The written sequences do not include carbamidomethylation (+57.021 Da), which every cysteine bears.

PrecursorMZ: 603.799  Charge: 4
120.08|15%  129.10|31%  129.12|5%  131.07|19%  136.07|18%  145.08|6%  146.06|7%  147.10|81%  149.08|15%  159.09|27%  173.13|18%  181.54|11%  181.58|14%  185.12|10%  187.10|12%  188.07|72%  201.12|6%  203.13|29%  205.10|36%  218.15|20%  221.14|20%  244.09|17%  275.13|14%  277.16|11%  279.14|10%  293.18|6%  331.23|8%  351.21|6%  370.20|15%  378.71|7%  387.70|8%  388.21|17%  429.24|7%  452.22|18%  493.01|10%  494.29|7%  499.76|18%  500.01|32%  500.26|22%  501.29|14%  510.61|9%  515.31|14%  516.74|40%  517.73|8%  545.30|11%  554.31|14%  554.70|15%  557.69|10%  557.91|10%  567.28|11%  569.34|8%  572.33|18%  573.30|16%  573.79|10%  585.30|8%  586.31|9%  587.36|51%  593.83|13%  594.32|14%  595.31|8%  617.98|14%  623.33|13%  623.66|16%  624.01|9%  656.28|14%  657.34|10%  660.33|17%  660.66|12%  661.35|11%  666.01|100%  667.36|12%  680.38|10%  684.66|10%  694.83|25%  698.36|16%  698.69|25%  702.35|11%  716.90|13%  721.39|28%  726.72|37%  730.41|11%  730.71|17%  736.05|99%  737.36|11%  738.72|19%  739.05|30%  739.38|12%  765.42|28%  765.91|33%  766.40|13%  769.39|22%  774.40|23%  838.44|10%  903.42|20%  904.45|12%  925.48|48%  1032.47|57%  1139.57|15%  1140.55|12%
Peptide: HHLLASDEEIQDVSGTWYLKA
How sure: 99%
Alternatives: n/a
Mods: none
Elemental formula: C108H162N28O35
Monoisotopic mass: 2411.1757 Da
Explained intensity: 23%
Bonds covered: 15 of 20
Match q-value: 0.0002
Neutral mass: 2411.167 Da
Order taken from the database: S6-D7, I10-Q11, G15-T16, K20-A21
Peak labels:
Y immonium: 136.07
W immonium: 159.09
y(2): 218.15
b(2): 275.13
y(3): 331.23
b(3)-H2O: 370.20
b(7)^2: 387.70
b(3): 388.21
b(8)^2: 452.22
y(4): 494.29
b(4): 501.29
b(9)^2: 516.74
b(5): 572.33
y(5): 680.38
b(12)^2: 694.83
b(7): 774.40
y(7): 838.44
b(8): 903.42
y(8): 925.48
b(9): 1032.47
y(10): 1139.57

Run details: Source organism: Homo sapiens. Sample conditions: material: tear fluid; extract: endogenous peptides (10 kDa filtrate). Undigested sample; no protease applied. Run on Orbitrap Eclipse, fragmented with HCD.